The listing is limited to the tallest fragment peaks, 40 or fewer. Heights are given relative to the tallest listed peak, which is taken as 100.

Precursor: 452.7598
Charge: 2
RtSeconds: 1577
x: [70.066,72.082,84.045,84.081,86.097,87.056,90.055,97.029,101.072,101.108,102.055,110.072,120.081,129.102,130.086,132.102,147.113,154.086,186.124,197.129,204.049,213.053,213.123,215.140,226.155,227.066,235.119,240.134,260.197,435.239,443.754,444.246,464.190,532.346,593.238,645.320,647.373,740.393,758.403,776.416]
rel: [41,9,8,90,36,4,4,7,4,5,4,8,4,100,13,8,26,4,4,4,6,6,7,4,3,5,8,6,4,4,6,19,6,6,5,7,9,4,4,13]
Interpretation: KEDSGKIK
Certainty: very strong
Modified residues: none; Calculated monoisotopic mass: 903.5025 Da; Error: +2.8 ppm; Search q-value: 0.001; From protein: Zinc finger protein AEBP2 (AEBP2, Q6ZN18); Residues: 439-446; Species: Homo sapiens; Order not shown by the fragments: S4-K6
Explained peaks:
- 147.113: y1
- 260.197: y2
- 532.346: y5
- 647.373: y6
- 776.416: y7
- 645.320: b6
- 758.403: b7
- 129.102: y1-H2O
- 130.086: y1-NH3
- 240.134: b2-H2O
- 740.393: b7-H2O
- 101.108: a1
- 443.754: p-H2O++
- 444.246: p-NH3++
- 84.045: imm. E-H2O
- 84.081: imm. K-NH3
- 86.097: imm. L/I
- 102.055: imm. E

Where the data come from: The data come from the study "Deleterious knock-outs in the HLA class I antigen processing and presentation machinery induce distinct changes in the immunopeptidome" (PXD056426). The sample was obtained from Homo sapiens. Recorded for this sample: strain: HAP1; material: cultured cells; extract: HLA class I immunopeptides (W6/32 immunoprecipitation). Digestion enzyme: none used. Setup: Q Exactive HF, HCD.